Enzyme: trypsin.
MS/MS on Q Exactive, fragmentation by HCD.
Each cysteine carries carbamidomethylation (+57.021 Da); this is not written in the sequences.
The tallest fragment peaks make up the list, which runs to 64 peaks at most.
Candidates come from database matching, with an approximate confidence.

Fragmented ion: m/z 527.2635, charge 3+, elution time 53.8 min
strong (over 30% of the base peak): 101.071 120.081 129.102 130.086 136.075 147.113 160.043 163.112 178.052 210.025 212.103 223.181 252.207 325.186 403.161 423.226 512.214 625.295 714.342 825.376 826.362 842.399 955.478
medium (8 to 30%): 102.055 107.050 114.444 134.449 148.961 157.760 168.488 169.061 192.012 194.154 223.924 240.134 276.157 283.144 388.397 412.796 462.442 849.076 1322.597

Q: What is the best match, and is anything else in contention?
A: ANDPNLLQQYFEK (very high, 99%)

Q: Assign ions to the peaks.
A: 101.071 is Imm-Q, 102.055 is Imm-E, 120.081 is Imm-F, 129.102 is y(1)-H2O+, 130.086 is y(1)-NH3+, 136.075 is Imm-Y, 147.113 is y(1)+, 169.061 is b(2)-NH3+, 276.157 is y(2)+, 325.186 is int. PNL, 423.226 is y(3)+, 512.214 is b(5)+, 625.295 is b(6)+, 714.342 is y(5)+, 825.376 is y(6)-NH3+, 842.399 is y(6)+, 955.478 is y(7)+